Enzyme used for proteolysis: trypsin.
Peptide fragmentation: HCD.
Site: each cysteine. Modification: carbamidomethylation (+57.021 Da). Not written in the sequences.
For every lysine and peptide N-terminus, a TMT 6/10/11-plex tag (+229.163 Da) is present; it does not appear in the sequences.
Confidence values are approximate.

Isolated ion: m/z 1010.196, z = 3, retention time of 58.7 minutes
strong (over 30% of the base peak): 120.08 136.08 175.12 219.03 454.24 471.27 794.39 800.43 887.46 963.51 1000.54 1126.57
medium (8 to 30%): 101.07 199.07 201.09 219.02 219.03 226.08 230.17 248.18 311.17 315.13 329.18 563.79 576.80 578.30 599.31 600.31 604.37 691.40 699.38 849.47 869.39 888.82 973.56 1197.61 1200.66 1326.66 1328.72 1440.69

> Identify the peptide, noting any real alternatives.
VFQSSANYAENFIQSIISTVEPAQR [confident, 99%]

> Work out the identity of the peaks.
Q immonium (101.07); F immonium (120.08); Y immonium (136.08); y1+ (175.12); int(AE) (201.09); intact tag (230.17); int(IQS-H2O) (311.17); int(AEN) (315.13); int(IQS) (329.18); y4-NH3+ (454.24); y4+ (471.27); y5+ (600.31); b3+ (604.37); b4+ (691.40); y6+ (699.38); y7+ (800.43); b6+ (849.47); y8+ (887.46); b7+ (963.51); y9+ (1000.54); b8+ (1126.57); b9+ (1197.61); y11+ (1200.66); b10+ (1326.66); y12+ (1328.72); b11+ (1440.69)

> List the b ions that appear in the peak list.
b3, b4, b6, b7, b8, b9, b10 and b11.

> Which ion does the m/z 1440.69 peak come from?
m/z 1440.69 is b11+: the first 11 residues (VFQSSANYAEN), charge 1+.

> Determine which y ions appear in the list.
y1, y4, y5, y6, y7, y8, y9, y11 and y12.